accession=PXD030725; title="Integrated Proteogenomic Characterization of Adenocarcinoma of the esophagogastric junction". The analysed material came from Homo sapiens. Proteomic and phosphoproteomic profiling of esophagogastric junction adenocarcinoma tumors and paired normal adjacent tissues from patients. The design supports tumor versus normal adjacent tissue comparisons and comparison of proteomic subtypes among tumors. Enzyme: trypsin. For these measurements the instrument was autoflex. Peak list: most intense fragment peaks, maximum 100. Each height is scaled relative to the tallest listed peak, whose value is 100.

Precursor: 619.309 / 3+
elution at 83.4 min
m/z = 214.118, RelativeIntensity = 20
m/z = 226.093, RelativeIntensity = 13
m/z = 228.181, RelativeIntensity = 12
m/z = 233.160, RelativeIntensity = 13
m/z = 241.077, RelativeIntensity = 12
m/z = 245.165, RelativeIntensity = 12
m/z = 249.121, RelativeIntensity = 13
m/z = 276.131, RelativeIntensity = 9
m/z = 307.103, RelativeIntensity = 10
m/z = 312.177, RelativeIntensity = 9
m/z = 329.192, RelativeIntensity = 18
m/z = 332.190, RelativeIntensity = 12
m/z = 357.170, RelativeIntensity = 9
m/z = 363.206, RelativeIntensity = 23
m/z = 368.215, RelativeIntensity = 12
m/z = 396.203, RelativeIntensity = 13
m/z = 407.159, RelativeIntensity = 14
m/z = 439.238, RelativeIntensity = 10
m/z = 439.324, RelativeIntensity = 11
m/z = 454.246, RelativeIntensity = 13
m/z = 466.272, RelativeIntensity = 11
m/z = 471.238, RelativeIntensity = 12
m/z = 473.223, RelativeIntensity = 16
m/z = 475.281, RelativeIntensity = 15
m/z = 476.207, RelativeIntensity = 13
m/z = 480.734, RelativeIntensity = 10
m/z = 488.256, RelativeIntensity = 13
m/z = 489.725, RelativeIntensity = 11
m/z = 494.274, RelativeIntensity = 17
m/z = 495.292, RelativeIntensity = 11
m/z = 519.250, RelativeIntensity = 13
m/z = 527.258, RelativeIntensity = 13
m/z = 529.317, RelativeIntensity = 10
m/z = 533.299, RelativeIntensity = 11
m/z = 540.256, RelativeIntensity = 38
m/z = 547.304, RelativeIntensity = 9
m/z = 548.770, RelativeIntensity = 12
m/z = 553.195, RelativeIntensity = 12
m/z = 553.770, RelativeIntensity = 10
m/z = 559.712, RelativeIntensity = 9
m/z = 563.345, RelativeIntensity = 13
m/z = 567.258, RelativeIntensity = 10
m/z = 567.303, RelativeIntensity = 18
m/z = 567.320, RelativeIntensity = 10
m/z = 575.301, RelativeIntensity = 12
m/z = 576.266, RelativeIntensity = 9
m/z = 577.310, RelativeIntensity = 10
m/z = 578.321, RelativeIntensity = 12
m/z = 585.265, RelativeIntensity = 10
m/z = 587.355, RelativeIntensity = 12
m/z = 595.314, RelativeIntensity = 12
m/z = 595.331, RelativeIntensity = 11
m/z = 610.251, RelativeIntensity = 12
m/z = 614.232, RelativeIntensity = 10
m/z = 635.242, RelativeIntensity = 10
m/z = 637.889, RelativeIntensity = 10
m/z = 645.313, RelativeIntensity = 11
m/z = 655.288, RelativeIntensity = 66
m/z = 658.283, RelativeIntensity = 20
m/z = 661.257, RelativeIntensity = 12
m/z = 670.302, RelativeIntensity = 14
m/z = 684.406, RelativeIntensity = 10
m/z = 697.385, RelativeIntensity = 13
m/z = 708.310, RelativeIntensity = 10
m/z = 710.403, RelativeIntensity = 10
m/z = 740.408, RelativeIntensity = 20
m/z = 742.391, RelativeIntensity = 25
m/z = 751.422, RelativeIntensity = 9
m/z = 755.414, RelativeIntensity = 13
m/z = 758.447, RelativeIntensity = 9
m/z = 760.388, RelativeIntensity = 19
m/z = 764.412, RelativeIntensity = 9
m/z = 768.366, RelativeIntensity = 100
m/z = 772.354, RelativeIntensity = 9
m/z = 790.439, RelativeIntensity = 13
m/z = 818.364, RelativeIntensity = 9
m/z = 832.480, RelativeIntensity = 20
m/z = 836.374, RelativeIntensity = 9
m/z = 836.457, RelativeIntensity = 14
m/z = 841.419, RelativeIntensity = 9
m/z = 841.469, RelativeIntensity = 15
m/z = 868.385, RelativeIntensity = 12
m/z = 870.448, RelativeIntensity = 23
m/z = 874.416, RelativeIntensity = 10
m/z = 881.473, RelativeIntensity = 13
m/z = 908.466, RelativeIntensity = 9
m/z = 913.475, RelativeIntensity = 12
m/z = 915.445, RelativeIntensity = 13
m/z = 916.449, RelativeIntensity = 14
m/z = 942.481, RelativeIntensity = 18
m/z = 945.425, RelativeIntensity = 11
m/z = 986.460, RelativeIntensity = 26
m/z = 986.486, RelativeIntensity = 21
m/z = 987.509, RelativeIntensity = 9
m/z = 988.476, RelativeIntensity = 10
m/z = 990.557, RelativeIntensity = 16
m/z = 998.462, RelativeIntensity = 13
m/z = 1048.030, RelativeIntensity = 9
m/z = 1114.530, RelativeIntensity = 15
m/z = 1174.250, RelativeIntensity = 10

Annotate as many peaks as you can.
471.238 → b9^2+
494.274 → b5
540.256 → y4
548.770 → y9-18^2+
577.310 → b6-18
595.314 → b6
655.288 → y5
742.391 → b7
768.366 → y6
841.419 → b15^2+
870.448 → b8
915.445 → y7
916.449 → y7 iso1
986.486 → y8
1114.530 → y9

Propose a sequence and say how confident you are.
HSGLVTFQAFIDFMSR, probability 0.99